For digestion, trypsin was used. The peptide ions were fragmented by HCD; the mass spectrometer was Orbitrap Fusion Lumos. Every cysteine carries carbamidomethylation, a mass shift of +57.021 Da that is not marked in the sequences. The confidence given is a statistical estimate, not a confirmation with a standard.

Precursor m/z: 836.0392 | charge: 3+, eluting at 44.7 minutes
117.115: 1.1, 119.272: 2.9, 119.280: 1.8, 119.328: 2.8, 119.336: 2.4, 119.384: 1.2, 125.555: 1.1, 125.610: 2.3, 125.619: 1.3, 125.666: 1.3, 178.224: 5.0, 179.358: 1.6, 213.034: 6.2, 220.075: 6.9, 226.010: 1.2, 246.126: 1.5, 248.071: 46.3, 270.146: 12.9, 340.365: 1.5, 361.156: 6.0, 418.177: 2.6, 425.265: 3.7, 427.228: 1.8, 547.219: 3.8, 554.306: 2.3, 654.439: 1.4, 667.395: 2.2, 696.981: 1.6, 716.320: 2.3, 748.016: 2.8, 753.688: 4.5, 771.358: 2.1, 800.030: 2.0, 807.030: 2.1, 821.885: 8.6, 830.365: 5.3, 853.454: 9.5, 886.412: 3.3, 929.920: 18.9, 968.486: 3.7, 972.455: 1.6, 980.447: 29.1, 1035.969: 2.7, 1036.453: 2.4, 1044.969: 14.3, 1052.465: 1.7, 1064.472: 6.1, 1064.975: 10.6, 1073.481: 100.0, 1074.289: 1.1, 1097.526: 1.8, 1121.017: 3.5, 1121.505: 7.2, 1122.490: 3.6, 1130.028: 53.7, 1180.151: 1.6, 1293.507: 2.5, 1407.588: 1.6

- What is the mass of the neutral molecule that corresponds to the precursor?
  2505.096 Da. Working: subtract the proton mass 1.00728 from the m/z, then multiply by 3.

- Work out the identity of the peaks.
  y3 +HLR 425.27 | y4 +E 554.31 | y5 +L 667.40 | y7 +GE 853.45 | y7++ 427.23 | y8 +D 968.49 | y9 +E 1097.53 | y12++ +RQC 771.36 | y13++ +T 821.89 | y14++ +E 886.41 | y15++ +S 929.92 | y16++ +T 980.45 | y17++ +E 1044.97 | y18++ +G 1073.48 | y19++ +I 1130.03 | y19+++ 753.69 | y20+++ +C 807.03 | b2 +SC 248.07 | b3 +I 361.16 | b4 +G 418.18 | b5 +E 547.22 | b10 1121.51 | y17-H2O++ 1035.97 | y17-NH3++ 1036.45 | y18-H2O++ 1064.47 | y18-NH3++ 1064.98 | y19-H2O++ 1121.02 | a2 220.08 | prec-NH3+++ 830.37

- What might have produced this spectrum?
  SCIGETSETRQCEDGELEHLR 99%